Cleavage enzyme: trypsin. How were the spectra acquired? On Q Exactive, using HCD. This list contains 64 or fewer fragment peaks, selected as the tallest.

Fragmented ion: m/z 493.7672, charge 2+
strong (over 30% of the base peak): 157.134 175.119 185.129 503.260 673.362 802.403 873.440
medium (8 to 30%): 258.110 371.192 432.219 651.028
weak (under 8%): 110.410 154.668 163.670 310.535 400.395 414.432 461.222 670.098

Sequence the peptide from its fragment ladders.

The precursor has m/z 493.7672 and charge 2+, which gives a neutral mass of 985.520 Da.

y series, read from the C-terminus, beginning at water plus a proton (19.018):
y1 175.119: +156.101 = R
y ion 432.219: +257.100 = a gap consistent with A + W, or C(+57.02) + P, or E + Q
y ion 503.260: +71.041 = A
y ion 673.362: +170.102 = a gap consistent with A + V, or G + L/I
y ion 802.403: +129.041 = E
y ion 873.440: +71.037 = A
What is left from the last y ion to MH+: 113.09 = L/I

b ladder as read from the N-terminus, with a proton (1.007) as the base:
b2 185.129: +184.122 = a gap consistent with A + L/I
b ion 371.192: +186.063 = a gap consistent with W, or A + D, or E + G

Given the precursor mass, the b ion at 371.192 and the y ion at 673.362 break bonds that are 57.02 apart: G
Given the precursor mass, the b ion at 371.192 and the y ion at 503.260 break bonds that are 113.08 apart: L/I

So far the sequence reads LAEGLA(257.100 Da)R, with masses in place of the unread parts. Any L could be I.

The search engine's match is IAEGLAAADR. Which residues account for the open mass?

The gap of 257.100 is AAD, calculated 257.101.
Whole peptide: calculated 985.519 Da, measured 985.520.

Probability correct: 0.99
Ion assignments: a2 157.134, y1 175.119, b2 185.129, internal-AEG 258.110, b4 371.192, y4 432.219, y5 503.260, y7 673.362, y8 802.403, y9 873.440